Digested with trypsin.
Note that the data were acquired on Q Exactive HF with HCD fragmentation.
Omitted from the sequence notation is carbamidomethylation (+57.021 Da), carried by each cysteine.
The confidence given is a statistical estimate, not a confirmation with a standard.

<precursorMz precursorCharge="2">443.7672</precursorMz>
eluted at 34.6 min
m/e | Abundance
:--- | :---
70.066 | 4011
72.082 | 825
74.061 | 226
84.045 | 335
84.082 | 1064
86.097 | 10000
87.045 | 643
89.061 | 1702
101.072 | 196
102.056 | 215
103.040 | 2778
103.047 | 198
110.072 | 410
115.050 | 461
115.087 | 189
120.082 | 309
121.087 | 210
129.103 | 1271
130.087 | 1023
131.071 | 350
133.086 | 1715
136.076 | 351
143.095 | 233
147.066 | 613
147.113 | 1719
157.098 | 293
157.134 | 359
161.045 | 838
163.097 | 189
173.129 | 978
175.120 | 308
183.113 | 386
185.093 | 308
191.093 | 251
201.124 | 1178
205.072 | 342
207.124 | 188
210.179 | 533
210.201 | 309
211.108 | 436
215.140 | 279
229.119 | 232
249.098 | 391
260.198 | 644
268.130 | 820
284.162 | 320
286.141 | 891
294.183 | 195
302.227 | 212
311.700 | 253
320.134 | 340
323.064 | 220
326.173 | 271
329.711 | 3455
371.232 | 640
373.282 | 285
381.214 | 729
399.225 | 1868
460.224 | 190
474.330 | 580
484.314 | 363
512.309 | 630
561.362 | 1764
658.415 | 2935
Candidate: [+26.0157]-GTLTDLLK
Conf.: 0.80
Runners-up: [+26.0157]-GTTLDLLK [0.05]
The order of two neighbouring residues is in doubt.
Measured neutral mass: 885.520 Da
Matched peaks under the best match:
y1: 147.113
y2: 260.198
y3: 373.282
b1: 84.045
b2: 185.093
b4: 399.225
y1-18: 129.103
y1-17: 130.087
b4-18: 381.214
a2: 157.098
a4: 371.232
T immonium: 74.061
K-17 immonium: 84.082
L/I immonium: 86.097